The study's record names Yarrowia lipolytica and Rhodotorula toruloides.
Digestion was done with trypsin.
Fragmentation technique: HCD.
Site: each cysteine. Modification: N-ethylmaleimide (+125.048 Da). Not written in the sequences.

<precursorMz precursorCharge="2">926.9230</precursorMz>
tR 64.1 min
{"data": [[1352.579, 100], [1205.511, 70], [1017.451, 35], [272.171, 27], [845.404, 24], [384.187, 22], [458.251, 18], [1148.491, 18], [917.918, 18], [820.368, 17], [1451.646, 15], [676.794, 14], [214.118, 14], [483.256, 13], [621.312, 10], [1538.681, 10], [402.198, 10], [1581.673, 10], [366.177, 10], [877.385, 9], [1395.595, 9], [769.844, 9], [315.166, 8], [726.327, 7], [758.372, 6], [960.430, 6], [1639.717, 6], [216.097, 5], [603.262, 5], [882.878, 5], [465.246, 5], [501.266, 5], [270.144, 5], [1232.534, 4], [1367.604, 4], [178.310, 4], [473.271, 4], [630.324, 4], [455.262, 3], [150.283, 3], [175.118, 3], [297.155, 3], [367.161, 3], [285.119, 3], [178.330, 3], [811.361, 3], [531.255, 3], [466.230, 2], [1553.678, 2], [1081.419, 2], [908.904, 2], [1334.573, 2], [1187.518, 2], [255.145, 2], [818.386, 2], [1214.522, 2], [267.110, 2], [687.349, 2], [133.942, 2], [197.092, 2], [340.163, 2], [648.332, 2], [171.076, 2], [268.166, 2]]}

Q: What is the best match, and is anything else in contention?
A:
1. VNTSVFGMGDSHYWPR, very strong

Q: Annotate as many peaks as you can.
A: 175.118 is y1, 272.171 is y2, 458.251 is y3, 621.312 is y4, 758.372 is y5, 845.404 is y6, 960.430 is y7, 1017.451 is y8, 1148.491 is y9, 1205.511 is y10, 603.262 is y10++, 1352.579 is y11, 676.794 is y11++, 1451.646 is y12, 726.327 is y12++, 1538.681 is y13, 769.844 is y13++, 1639.717 is y14, 820.368 is y14++, 877.385 is y15++, 214.118 is b2, 315.166 is b3, 402.198 is b4, 501.266 is b5, 648.332 is b6, 1232.534 is b12, 1395.595 is b13, 1581.673 is b14, 255.145 is y2-NH3, 1334.573 is y11-H2O, 811.361 is y14-H2O++, 197.092 is b2-NH3, 297.155 is b3-H2O, 384.187 is b4-H2O, 483.256 is b5-H2O, 630.324 is b6-H2O, 687.349 is b7-H2O, 818.386 is b8-H2O, 1214.522 is b12-H2O, 473.271 is a5, 1367.604 is a13, 1553.678 is a14, 917.918 is parent-H2O++, 216.097 is NT internal

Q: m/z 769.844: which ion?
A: That peak, m/z 769.844, is y13++: the last 13 residues (SVFGMGDSHYWPR), charge 2+.

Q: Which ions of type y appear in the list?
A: y1, y2, y3, y4, y5, y6, y7, y8, y9, y10, y11, y12, y13, y14 and y15.

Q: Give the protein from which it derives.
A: assimilatory sulfite reductase (NADPH) (FGENESH: predicted gene_1.333, A0A0K3C730, Rhodotorula toruloides), residues 926 to 941 (shared; other genes: 1).

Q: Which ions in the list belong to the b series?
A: b2, b3, b4, b5, b6, b12, b13 and b14.